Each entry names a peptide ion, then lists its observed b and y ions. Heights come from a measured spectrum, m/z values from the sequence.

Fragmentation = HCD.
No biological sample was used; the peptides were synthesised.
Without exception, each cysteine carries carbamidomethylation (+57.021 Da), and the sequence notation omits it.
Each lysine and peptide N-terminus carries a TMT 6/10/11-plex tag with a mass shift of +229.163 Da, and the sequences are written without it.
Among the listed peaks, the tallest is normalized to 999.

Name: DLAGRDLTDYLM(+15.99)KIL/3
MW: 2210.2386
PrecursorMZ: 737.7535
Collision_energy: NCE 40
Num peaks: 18
245.186 20 y2+
345.197 310 b1+
371.724 80 b5++
429.238 270 b6++
458.281 100 b2+
485.780 20 b7++
529.318 170 b3+
536.303 60 b8++
586.340 90 b4+
593.817 999 b9++
602.444 160 y3+
675.349 110 b10++
731.891 90 b11++
742.441 20 b5+
857.468 40 b6+
1186.627 80 b9+
1349.690 20 b10+
1462.774 20 b11+

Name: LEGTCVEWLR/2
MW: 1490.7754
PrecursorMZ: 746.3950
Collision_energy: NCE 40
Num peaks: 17
175.119 999 y1+
288.203 120 y2+
343.254 340 b1+
472.297 230 b2+
474.282 360 y3+
529.318 80 b3+
603.325 50 y4+
630.366 150 b4+
702.393 40 y5+
790.397 270 b5+
889.465 130 b6+
963.472 20 y7+
1018.508 250 b7+
1020.493 150 y8+
1149.536 100 y9+
1204.587 20 b8+
1317.671 30 b9+

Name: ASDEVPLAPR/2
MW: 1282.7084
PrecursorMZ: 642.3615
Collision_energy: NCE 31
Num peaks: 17
175.119 140 y1+
272.172 230 y2+
301.207 230 b1+
343.209 80 y3+
388.239 80 b2+
503.266 849 b3+
553.346 370 y5+
632.309 649 b4+
652.414 519 y6+
731.377 999 b5+
781.457 819 y7+
828.430 50 b6+
896.484 110 y8+
941.514 300 b7+
983.516 370 y9+
1012.551 579 b8+
1109.604 60 b9+

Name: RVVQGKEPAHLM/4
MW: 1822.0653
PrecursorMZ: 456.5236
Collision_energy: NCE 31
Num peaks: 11
150.058 40 y1+
263.142 80 y2+
400.201 10 y3+
419.268 160 b7+++
451.619 50 b8+++
475.298 999 b9+++
520.984 829 b10+++
556.310 20 y8++
558.679 20 b11+++
628.398 20 b7++
712.443 100 b9++